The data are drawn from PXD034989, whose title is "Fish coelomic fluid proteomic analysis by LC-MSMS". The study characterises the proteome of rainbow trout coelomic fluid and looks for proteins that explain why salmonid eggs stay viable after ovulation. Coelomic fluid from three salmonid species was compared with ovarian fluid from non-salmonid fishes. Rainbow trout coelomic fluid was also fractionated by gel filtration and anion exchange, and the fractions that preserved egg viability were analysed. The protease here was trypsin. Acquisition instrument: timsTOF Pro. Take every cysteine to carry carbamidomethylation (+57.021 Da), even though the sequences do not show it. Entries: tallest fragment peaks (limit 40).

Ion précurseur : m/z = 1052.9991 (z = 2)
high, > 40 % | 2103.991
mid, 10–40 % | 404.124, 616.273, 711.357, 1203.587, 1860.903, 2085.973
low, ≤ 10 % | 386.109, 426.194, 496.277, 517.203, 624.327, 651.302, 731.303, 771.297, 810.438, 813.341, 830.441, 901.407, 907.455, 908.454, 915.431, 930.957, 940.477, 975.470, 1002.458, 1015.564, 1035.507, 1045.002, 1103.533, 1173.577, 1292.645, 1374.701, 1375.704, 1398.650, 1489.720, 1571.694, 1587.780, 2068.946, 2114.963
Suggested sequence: DQCIVDGLTYEVSQTFTK picked at isotope +1
Confidence in the match: strong, 90%
PTMs: only the fixed ones
Elemental formula: C91H142N22O33S
Backbone bonds with an ion: 11 of 17
Precursor neutral mass: 2103.984 Da (M+1 peak)
Order not shown by the fragments: D1-Q2, G7-L8, Y10-E11, T15-K18
Ions assigned: 2103.991 -> precursor | 616.273 -> b5 | 1203.587 -> y10 | 404.124 -> b3 | 711.357 -> y6 | 1860.903 -> y16 | 901.407 -> b8 | 731.303 -> b6 | 517.203 -> b4 | 930.957 -> y16 2+ | 810.438 -> y7 | 1002.458 -> b9 | 771.297 -> b7-NH3 | 1587.780 -> y14 | 386.109 -> b3-H2O | 496.277 -> y4 | 624.327 -> y5